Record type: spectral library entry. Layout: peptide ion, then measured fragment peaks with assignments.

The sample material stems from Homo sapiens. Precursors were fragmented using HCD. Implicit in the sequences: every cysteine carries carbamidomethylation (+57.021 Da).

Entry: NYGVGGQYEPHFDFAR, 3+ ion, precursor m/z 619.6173
- 110.072 : 88 = Imm-H
- 120.081 : 69 = Imm-F
- 129.103 : 337
- 130.087 : 99
- 134.926 : 46
- 136.076 : 563 = Imm-Y
- 143.119 : 77
- 146.061 : 95
- 147.114 : 122
- 152.574 : 33
- 156.255 : 37
- 159.093 : 47
- 167.204 : 53
- 170.057 : 60
- 171.115 : 63
- 173.129 : 121
- 175.120 : 131 = y1+
- 184.273 : 42
- 186.088 : 49 = internal GQ
- 191.082 : 74
- 199.179 : 42
- 202.082 : 62
- 216.098 : 69
- 230.251 : 47
- 233.093 : 244
- 234.145 : 65
- 235.120 : 57 = internal PH
- 243.109 : 112 = internal GGQ
- 250.119 : 787 = a2+
- 261.086 : 58 = b2-NH3+
- 263.139 : 118
- 273.118 : 60
- 278.114 : 326 = b2+
- 280.164 : 71
- 284.008 : 75
- 290.439 : 52
- 329.572 : 68
- 335.135 : 348 = b3+
- 347.246 : 60
- 367.615 : 74
- 393.222 : 75 = y3+
- 396.694 : 99 = y6++
- 445.220 : 263 = y7++
- 500.343 : 55
- 508.252 : 75 = y4+
- 621.383 : 105
- 646.796 : 86 = y10-NH3++
- 655.321 : 242 = y5+
- 712.328 : 384 = y12++
- 749.385 : 300
- 790.866 : 91
- 820.960 : 106
- 821.448 : 97
- 821.957 : 240
- 880.416 : 71
- 889.435 : 1000 = y7+
- 891.453 : 102
- 1018.483 : 342 = y8+
- 1019.470 : 109
- 1181.549 : 208 = y9+
Confidence: high

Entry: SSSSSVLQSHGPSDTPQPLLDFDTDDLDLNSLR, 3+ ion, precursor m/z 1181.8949
- 168.814 : 93
- 175.119 : 163 = y1+
- 183.149 : 370 = internal PL-CO
- 211.144 : 497 = internal PL
- 226.119 : 419 = internal PQ
- 244.092 : 143 = b3-H2O+
- 324.229 : 150 = internal PLL
- 331.125 : 87 = b4-H2O+
- 375.236 : 100 = y3+
- 385.731 : 88
- 394.646 : 100
- 406.548 : 86
- 418.158 : 138 = b5-H2O+
- 429.940 : 100
- 439.255 : 342 = internal PLLD
- 489.279 : 211 = y4+
- 517.227 : 122 = b6-H2O+
- 535.245 : 95 = b6+
- 558.330 : 105
- 581.804 : 98
- 602.362 : 678 = y5+
- 686.811 : 89
- 701.356 : 139 = internal PLLDFD
- 717.393 : 197 = y6+
- 729.331 : 129 = b15++
- 732.044 : 93
- 777.859 : 171 = b16++
- 808.407 : 89
- 830.479 : 304 = y7+
- 907.399 : 144
- 931.471 : 178 = y16++
- 935.837 : 126
- 945.507 : 250 = y8+
- 946.511 : 252 = y8+ M+1
- 998.772 : 93
- 1000.473 : 142 = b10+
- 1018.434 : 101
- 1047.727 : 101
- 1057.501 : 181 = b11+
- 1060.535 : 153 = y9+
- 1138.567 : 101
- 1161.570 : 611 = y10+
- 1162.592 : 184
- 1164.577 : 161
- 1276.606 : 620 = y11+
- 1356.622 : 223 = b14+
- 1380.880 : 89
- 1414.672 : 129
- 1423.666 : 680 = y12+
- 1429.665 : 90 = a15+
- 1439.663 : 271 = b15-H2O+
- 1457.659 : 328 = b15+
- 1519.788 : 143
- 1527.731 : 86
- 1538.696 : 1000 = y13+
- 1632.025 : 157
- 1651.778 : 593 = y14+
- 1652.812 : 306
- 1655.783 : 137
- 1682.759 : 425 = b17+
- 1683.794 : 296
- 1694.692 : 97
- 1861.914 : 542 = y16+
- 1863.975 : 201
Confidence: high

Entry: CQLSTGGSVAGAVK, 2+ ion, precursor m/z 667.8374
- 101.071 : 44 = Imm-Q
- 110.071 : 69
- 129.065 : 38 = internal AG
- 129.102 : 220 = y1-H2O+
- 130.086 : 137 = y1-NH3+
- 133.043 : 352 = a1+
- 136.075 : 35
- 141.065 : 45
- 144.011 : 59
- 147.112 : 248 = y1+
- 161.038 : 59
- 175.118 : 58
- 178.064 : 650
- 181.060 : 190
- 183.112 : 60
- 198.086 : 133
- 200.139 : 287
- 225.042 : 34
- 228.134 : 98 = internal VAG
- 239.094 : 38
- 246.180 : 143 = y2+
- 261.100 : 43 = a2+
- 271.086 : 87 = b2-H2O+
- 272.069 : 224 = b2-NH3+
- 283.138 : 40
- 289.095 : 1000 = b2+
- 294.143 : 36
- 317.216 : 63 = y3+
- 343.160 : 72
- 355.068 : 47
- 359.027 : 235
- 374.184 : 38 = a3+
- 374.238 : 197 = y4+
- 385.154 : 38 = b3-NH3+
- 400.181 : 85
- 402.179 : 266 = b3+
- 412.223 : 50
- 445.276 : 188 = y5+
- 482.234 : 42
- 497.273 : 47
- 528.314 : 200
- 533.233 : 40
- 544.345 : 41 = y6+
- 554.787 : 37
- 581.270 : 37
- 583.278 : 43
- 599.353 : 96
- 616.318 : 38
- 631.375 : 44 = y7+
- 632.297 : 35
- 659.337 : 41
- 659.835 : 42
- 670.311 : 42
- 688.393 : 51 = y8+
- 736.407 : 67
- 745.418 : 257 = y9+
- 808.388 : 70
- 823.438 : 141
- 846.465 : 229 = y10+
- 933.496 : 476 = y11+
- 993.553 : 69
- 1046.579 : 310 = y12+
- 1090.525 : 63
- 1108.572 : 68
Confidence: high